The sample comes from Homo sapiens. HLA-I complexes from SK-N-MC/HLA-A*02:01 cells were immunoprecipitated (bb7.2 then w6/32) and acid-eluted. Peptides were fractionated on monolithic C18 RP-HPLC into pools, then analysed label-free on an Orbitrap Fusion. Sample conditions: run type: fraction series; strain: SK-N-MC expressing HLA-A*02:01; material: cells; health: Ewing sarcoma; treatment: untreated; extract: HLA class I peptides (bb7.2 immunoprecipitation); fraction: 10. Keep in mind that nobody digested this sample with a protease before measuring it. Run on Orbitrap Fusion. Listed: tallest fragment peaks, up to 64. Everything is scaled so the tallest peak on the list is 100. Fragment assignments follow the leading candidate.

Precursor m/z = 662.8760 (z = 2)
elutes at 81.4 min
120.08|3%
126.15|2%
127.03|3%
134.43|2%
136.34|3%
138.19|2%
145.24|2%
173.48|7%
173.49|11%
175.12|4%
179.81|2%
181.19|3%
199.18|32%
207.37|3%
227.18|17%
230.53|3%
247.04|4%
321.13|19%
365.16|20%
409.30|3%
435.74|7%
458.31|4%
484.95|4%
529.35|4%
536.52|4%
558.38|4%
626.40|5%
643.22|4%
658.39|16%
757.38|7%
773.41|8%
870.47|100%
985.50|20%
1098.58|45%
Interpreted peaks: 458.31 y4, 529.35 y5 +A, 658.39 y6 +E, 773.41 y7 +D, 870.47 y8 +P, 435.74 y8++, 985.50 y9 +D, 1098.58 y10 +L, 227.18 b2 +LI, 199.18 a2
Rank 1: LILDPDEAGLRL - almost certain
Calculated mass: 1323.7398 Da
Mass error: -1.8 ppm
Explained intensity: 67%
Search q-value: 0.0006
Species: Homo sapiens
Neutral mass: 1323.737 Da
Order taken from the database: G9-L12